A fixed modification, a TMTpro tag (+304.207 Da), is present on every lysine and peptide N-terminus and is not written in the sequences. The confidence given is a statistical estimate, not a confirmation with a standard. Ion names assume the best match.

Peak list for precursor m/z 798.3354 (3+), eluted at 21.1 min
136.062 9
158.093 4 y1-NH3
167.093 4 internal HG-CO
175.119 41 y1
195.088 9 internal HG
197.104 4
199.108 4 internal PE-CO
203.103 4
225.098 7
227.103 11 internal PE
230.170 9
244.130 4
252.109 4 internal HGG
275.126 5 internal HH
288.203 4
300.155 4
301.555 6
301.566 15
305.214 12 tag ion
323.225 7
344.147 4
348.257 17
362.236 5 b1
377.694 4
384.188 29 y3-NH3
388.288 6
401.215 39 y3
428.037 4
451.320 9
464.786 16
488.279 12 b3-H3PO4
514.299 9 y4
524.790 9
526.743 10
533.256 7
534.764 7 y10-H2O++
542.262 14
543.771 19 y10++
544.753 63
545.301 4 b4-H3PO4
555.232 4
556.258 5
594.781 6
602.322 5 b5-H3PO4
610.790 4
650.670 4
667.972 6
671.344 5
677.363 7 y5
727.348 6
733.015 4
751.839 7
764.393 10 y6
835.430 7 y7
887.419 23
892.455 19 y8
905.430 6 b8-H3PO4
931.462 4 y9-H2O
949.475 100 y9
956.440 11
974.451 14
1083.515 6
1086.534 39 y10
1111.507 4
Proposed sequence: GGS[Phospho]GGSTDS[Phospho]HHGGASYIPER (probable)
Molecular formula: C86[13C]7H144N28[15N]2O40P2
Calculated monoisotopic mass: 2391.9807 Da
Cleavages seen: 10 of 19
Protein: SH3 and multiple ankyrin repeat domains protein 1 (Shank1, D3YZU1)
Location: 1902-1921
Taxon: Mus musculus
Measured neutral mass: 2391.984 Da
Order not shown by the fragments: G2-H10, P18-E19

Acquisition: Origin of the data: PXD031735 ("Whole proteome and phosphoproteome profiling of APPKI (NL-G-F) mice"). The sample originates from Mus musculus. Recorded for this sample: material: brain. Digestion: trypsin. Fragment spectra were generated by HCD and measured on Q Exactive HF.